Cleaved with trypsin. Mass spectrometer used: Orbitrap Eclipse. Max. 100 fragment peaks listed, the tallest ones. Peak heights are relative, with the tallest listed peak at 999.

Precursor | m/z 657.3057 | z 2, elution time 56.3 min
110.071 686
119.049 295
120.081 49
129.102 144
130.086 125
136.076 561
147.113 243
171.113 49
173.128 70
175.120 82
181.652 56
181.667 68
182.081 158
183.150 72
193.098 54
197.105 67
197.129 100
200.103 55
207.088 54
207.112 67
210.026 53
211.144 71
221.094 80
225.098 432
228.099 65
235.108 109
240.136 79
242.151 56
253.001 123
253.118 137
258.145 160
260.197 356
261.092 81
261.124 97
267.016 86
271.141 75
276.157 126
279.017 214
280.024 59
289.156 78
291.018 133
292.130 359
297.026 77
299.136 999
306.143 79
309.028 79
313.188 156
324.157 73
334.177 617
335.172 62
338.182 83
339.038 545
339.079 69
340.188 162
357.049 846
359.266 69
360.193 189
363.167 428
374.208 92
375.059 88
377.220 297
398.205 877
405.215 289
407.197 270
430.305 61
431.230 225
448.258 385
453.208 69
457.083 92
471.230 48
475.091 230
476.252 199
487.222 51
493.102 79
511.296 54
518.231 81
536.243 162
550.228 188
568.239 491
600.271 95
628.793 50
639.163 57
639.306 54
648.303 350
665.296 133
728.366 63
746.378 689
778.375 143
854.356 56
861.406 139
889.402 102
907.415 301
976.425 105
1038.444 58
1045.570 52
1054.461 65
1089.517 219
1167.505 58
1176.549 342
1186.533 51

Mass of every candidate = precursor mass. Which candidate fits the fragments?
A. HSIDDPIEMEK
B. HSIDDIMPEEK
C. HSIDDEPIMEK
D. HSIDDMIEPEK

Candidate A.

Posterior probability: 99%
Peaks accounted for: 147.11 (y1 +K), 276.16 (y2 +E), 407.20 (y3 +M), 536.24 (y4 +E), 746.38 (y6 +PI), 861.41 (y7 +D), 976.43 (y8 +D), 1089.52 (y9 +I), 1176.55 (y10 +S), 225.10 (b2 +HS), 338.18 (b3 +I), 453.21 (b4 +D), 568.24 (b5 +D), 665.30 (b6 +P), 778.38 (b7 +I), 907.42 (b8 +E), 1038.44 (b9 +M), 1167.51 (b10 +E), 129.10 (y1-H2O), 130.09 (y1-NH3), 258.15 (y2-H2O), 518.23 (y4-H2O), 728.37 (y6-H2O), 207.09 (b2-H2O), 550.23 (b5-H2O), 889.40 (b8-H2O), 197.11 (a2), 648.30 (precursor-H2O++), 340.19 (int(PIE)), 471.23 (int(PIEM)), 600.27 (int(PIEME)), 110.07 (imm H)